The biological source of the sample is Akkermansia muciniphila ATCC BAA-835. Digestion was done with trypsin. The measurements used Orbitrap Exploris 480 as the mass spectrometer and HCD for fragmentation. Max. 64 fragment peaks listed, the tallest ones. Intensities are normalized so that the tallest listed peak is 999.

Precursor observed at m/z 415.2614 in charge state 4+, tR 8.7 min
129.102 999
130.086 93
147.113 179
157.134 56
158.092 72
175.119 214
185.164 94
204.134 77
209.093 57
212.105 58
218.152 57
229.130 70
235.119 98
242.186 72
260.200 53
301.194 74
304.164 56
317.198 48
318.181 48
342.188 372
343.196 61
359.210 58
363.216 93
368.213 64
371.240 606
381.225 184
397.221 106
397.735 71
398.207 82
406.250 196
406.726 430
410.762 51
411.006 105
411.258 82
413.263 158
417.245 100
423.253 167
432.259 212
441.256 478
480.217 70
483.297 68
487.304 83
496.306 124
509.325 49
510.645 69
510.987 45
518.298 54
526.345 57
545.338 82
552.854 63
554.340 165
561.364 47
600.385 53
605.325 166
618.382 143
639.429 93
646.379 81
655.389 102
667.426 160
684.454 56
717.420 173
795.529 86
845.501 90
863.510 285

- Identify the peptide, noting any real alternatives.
  RGQVIIKPGTVKPHK
Estimated probability: 99%
Other possibilities: n/a

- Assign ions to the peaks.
  129.102 is y1-H2O; 130.086 is y1-NH3; 147.113 is y1; 342.188 is b3; 363.216 is y3-H2O; 381.225 is y3; 410.762 is parent-H2O 4+; 411.006 is parent-NH3 4+; 411.258 is parent-NH3 4+ iso1; 413.263 is a4; 432.259 is y8 2+; 441.256 is b4; 487.304 is y9-H2O 2+; 496.306 is y9 2+; 509.325 is y4; 526.345 is a5; 552.854 is y10 2+; 554.340 is b5; 600.385 is y11-H2O 2+; 639.429 is a6; 667.426 is b6; 795.529 is b7; 845.501 is y8-H2O; 863.510 is y8

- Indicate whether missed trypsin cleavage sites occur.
  1 in total, after R1.